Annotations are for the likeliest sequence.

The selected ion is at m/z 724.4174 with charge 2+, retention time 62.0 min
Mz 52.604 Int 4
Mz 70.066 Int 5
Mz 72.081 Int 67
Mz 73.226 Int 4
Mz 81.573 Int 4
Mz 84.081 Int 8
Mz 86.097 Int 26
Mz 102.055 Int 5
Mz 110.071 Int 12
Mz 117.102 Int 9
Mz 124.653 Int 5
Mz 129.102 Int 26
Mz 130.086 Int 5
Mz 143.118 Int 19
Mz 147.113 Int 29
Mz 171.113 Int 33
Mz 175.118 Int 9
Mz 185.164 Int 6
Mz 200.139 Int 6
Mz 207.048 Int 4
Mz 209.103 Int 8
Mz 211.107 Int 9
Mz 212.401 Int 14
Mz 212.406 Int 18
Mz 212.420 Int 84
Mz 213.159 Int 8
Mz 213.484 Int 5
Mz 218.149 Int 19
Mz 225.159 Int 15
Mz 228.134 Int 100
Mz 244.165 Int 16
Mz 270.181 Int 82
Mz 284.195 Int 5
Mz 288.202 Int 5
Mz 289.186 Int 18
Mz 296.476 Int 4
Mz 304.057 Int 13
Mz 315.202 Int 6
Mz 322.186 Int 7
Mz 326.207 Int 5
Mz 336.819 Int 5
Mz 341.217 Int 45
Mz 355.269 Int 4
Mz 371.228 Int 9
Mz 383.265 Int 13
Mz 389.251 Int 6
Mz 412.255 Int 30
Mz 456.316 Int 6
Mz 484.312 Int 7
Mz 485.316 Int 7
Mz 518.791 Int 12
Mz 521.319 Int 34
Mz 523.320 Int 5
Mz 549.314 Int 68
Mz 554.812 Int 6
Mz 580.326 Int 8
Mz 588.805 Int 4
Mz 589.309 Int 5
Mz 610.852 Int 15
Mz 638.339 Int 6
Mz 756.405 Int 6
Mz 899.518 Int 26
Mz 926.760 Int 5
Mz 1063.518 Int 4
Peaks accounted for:
y1+ +K 147.113
y2+ +A 218.149
y3+ +A 289.186
y9+ 899.518
y10++ +H 518.791
y12++ +IA 610.852
b2+ +VQ 228.134
b3+ +I 341.217
b4+ +A 412.255
b5+ +H 549.314
b11++ 580.326
y1-H2O+ 129.102
y1-NH3+ 130.086
b2-NH3+ 211.107
a2+ 200.139
a5+ 521.319
AH internal 209.103
IAH internal 322.186
Imm-P 70.066
Imm-V 72.081
Imm-K-NH3 84.081
Imm-L/I 86.097
Imm-E 102.055
Imm-H 110.071
ID: VQIAHPSALLEAAK - secure
Monoisotopic mass: 1446.8195 Da
Mass error: +0.5 ppm
Intensity explained: 55%
Bond coverage: 7 of 13
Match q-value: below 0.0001
Protein: Fatty acid synthase subunit beta, fungi type (CNAG_02099, J9VVH4)
Species: Cryptococcus neoformans
Probable second peptide in the scan: GIVLTGGNQDTTLR (2+), giving b2+ 171.113, y1+ 175.118, b3+ 270.181, y2+ 288.202, b4+ 383.265, y3+ 389.251, b5+ 484.312

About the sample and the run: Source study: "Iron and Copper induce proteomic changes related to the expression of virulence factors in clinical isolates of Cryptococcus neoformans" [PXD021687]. The analysed material came from Cryptococcus neoformans VNI. Experimental condition: strain: clinical isolate 2807 (VNI); material: cytoplasmic protein extract of yeast cells; medium: minimal medium. Protease for the digest: trypsin. Acquisition was done on Q Exactive HF.